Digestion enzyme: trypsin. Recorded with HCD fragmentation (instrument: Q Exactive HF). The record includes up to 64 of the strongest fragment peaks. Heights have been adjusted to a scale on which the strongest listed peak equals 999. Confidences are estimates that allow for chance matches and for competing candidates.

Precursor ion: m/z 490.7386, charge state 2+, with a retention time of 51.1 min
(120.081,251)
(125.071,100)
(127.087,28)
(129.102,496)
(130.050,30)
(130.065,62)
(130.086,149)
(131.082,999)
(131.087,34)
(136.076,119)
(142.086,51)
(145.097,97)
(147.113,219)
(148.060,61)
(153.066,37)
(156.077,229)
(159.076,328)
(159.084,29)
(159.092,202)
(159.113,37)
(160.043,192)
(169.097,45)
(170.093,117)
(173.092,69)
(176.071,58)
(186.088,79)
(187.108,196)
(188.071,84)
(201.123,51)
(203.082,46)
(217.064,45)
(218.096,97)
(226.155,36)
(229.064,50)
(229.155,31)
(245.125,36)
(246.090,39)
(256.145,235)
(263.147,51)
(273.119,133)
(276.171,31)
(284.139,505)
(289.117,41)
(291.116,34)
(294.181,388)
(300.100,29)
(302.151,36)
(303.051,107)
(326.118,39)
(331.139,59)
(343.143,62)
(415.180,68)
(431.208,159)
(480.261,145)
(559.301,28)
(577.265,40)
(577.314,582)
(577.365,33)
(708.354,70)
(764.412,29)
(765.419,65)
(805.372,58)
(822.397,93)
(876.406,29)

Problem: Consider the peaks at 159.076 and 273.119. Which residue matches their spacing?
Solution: The difference is 114.043, which corresponds to asparagine (N), residue mass 114.043.

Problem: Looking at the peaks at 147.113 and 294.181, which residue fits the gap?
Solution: It works out to 147.068, which fits phenylalanine (F) (residue mass 147.068).

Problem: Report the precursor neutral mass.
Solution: The value is 979.463 Da, the product of (m/z − 1.00728) and 2.

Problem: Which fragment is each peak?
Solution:
y_1 +K: 147.113
y_2 +F: 294.181
y_3 +W: 480.261
y_4 +P: 577.314
y_5 +M: 708.354
y_6 +N: 822.397
b_2 +SA: 159.076
b_3 +N: 273.119
y_1-H2O: 129.102
y_1-NH3: 130.086
y_2-H2O: 276.171
y_4-H2O: 559.301
y_6-NH3: 805.372
y_7-NH3: 876.406
a_2: 131.082
a_3: 245.125
internal AN: 186.088
internal NM-CO: 218.096
internal NM: 246.090
internal PW-CO: 256.145
internal PW: 284.139
internal NMP: 343.143
internal MPW: 415.180
internal PWF: 431.208
imm. F: 120.081
imm. W: 159.092

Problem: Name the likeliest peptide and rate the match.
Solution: SANMPWFK
Probability: 99%
Not ruled out: none in contention

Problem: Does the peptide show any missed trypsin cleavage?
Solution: None.

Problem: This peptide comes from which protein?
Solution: Elongation factor 1-alpha 1 (EEF1A1, P68104), residues 205 to 212 (shared; other genes: 1).

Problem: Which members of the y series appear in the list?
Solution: y1, y2, y3, y4, y5 and y6.

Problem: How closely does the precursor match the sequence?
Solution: Calc. m/z 490.7366, error +4.2 ppm.